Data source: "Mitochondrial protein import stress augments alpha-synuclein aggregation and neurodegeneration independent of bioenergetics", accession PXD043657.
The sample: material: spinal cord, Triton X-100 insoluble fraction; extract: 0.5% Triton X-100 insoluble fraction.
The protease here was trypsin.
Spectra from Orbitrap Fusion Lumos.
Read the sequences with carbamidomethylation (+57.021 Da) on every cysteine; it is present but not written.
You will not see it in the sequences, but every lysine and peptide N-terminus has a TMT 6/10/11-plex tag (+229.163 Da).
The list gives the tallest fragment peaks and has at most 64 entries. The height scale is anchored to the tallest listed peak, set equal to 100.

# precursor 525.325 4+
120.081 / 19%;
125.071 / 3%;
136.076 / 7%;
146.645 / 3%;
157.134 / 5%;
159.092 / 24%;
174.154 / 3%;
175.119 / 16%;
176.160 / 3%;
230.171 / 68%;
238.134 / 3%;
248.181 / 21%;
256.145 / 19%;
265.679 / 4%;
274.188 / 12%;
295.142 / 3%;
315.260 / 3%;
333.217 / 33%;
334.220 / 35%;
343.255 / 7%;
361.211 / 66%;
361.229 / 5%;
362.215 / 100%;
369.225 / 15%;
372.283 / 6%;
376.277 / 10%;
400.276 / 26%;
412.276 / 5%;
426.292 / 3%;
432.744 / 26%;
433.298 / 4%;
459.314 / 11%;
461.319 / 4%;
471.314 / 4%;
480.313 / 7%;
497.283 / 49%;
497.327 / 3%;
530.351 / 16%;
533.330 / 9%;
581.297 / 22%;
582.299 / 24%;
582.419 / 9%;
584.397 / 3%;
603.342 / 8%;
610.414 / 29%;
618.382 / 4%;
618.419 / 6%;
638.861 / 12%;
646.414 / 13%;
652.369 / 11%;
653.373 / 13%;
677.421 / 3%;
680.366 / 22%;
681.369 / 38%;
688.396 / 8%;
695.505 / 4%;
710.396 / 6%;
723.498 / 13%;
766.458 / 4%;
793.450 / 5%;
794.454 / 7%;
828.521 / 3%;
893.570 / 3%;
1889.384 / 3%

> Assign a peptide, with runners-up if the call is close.
GLPLLVALLDHPRAEVR (prob. 98%)

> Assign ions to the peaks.
230.171 [cleaved tag], 610.414 [b4], 432.744 [y7^2+], 400.276 [b2], 175.119 [y1], 723.498 [b5], 274.188 [y2], 638.861 [y11^2+], 582.419 [a4], 688.396 [y12^2+], 603.342 [y10^2+], 710.396 [y6-NH3], 372.283 [a2], 695.505 [a5], 497.327 [b3], 677.421 [b11-H2O^2+]

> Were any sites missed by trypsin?
Yes, 1; the enzyme did not cut after R13.

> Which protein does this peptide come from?
Splicing regulator ARVCF (Arvcf, P98203), residues 403 to 419.